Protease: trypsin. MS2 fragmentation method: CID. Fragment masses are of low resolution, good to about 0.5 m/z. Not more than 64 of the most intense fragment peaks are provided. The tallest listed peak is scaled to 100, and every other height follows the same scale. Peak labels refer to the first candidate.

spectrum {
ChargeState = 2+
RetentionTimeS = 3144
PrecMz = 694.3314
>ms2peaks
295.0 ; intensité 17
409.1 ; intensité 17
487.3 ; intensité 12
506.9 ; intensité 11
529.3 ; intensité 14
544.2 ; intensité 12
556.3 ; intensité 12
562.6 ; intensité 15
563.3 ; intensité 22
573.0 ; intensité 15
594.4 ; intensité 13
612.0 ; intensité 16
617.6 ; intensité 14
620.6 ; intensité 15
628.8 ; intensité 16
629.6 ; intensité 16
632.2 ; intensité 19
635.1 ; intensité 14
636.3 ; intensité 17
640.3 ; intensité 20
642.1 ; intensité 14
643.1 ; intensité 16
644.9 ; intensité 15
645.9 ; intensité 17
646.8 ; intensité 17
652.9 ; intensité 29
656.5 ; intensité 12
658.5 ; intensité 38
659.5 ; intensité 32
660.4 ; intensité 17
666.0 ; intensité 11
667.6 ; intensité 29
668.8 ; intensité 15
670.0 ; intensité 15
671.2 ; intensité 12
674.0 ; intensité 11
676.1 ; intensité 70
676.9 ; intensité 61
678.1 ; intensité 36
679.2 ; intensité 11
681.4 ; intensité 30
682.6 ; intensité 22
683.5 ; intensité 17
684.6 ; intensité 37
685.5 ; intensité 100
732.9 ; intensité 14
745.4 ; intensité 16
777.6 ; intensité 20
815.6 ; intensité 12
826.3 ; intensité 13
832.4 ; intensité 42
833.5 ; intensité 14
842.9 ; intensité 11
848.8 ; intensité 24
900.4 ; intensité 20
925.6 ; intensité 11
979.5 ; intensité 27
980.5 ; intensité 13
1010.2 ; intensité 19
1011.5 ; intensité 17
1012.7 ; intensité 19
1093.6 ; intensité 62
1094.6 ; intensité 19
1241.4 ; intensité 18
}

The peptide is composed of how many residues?
11 residues long.

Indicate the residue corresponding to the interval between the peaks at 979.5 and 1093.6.
The spacing of 114.1 matches asparagine (N), whose residue mass is 114.0.

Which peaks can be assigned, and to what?
- b2, 295.0
- b3, 409.1
- b4, 556.3
- y10(2+), 628.8
- precursor-H2O(2+), 685.5
- y6, 745.4
- y7, 832.4
- y7 M+1, 833.5
- b7, 900.4
- y8, 979.5
- y8 M+1, 980.5
- y9, 1093.6
- y9 M+1, 1094.6
- b10, 1241.4

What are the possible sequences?
MYNFSQEELVK, firm, 99%

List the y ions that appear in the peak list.
y6, y7, y8, y9 and y10.

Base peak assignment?
Ion precursor-H2O(2+) is the peak at m/z 685.5: the whole peptide after loss of water.

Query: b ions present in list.
b2, b3, b4, b7 and b10.

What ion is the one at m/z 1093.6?
The ion observed at m/z 1093.6 is y9. It represents the last 9 residues (NFSQEELVK), charge 1+.